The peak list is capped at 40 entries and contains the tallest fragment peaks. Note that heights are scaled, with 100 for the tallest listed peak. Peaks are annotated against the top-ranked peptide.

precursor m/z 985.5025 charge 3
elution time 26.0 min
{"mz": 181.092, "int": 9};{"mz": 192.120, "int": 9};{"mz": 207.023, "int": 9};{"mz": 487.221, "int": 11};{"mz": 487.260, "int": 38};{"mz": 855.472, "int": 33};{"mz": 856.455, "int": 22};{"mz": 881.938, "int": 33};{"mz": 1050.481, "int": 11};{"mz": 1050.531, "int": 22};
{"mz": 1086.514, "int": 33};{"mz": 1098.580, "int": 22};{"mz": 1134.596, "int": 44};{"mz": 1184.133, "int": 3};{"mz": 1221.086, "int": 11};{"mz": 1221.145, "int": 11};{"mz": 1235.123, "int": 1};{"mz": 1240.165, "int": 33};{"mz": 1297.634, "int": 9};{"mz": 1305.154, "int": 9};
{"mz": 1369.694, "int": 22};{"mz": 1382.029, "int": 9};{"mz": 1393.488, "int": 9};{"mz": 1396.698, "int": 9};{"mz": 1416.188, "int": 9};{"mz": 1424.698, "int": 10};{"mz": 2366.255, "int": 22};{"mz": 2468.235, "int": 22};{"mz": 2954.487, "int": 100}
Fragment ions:
487.26 y_4
855.47 y_8
1050.53 b_20^2
1098.58 y_10
1240.17 y_23^2
1369.69 y_26^2
1396.70 a_14
1424.70 b_14
2366.26 y_22
2468.24 b_24
2954.49 p
Putative peptide: SEGDSLVVDGHSIKVFGEKDPASIPWGK (0.90)
PTMs: none | Chemical formula: C132H204N34O43 | Monoisotopic mass: 2953.4822 Da | Share of listed intensity explained: 57% | Bond coverage: 7 of 27 | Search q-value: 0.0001 | Order not shown by the fragments: S1-E2, G3-S5, V7-K14, V15-E18, K19-D20, P21-I24, P25-K28

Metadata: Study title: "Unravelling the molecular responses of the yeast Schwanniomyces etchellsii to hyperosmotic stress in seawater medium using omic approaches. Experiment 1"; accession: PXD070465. Cleaved with trypsin. Instrument for these spectra: TripleTOF 6600+.